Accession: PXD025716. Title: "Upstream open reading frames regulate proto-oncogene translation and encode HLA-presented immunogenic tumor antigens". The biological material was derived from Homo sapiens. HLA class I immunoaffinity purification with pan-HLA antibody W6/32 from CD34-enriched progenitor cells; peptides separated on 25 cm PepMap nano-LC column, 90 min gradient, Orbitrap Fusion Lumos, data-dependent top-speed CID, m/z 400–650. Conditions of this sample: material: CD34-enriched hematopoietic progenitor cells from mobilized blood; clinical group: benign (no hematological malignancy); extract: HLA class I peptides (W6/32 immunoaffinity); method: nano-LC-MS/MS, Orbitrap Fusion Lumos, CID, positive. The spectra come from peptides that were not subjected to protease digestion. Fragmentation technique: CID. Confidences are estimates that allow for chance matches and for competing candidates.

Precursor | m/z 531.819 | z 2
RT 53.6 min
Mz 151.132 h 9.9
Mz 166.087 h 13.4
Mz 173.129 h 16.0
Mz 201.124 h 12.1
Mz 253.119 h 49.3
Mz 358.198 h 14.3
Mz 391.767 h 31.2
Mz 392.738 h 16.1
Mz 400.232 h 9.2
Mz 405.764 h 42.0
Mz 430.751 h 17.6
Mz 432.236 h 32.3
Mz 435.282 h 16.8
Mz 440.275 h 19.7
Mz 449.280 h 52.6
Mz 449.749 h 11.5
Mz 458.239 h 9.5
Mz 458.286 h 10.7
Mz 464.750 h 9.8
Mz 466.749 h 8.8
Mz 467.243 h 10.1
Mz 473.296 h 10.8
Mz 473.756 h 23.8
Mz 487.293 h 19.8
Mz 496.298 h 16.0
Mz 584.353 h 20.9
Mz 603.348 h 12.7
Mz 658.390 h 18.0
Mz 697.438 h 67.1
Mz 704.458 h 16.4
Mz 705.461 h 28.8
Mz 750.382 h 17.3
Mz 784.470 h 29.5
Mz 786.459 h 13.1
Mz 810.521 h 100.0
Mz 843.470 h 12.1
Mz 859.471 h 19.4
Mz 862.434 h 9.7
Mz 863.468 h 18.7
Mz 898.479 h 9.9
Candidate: KRDALLLSF, 0.99
Elemental formula: C49H83N13O13; Theoretical neutral mass: 1061.6233 Da; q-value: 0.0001; Protein: Cleavage and polyadenylation specificity factor subunit 1 (CPSF1, Q10570)
Fragment assignments: 810.52: b7+, 697.44: b6+, 449.28: b8++, 253.12: y2+, 405.76: b7++, 584.35: b5+, 440.28: b8-H2O++, 173.13: internal-LS-CO, 166.09: y1+, 201.12: internal-LS, 400.23: b3+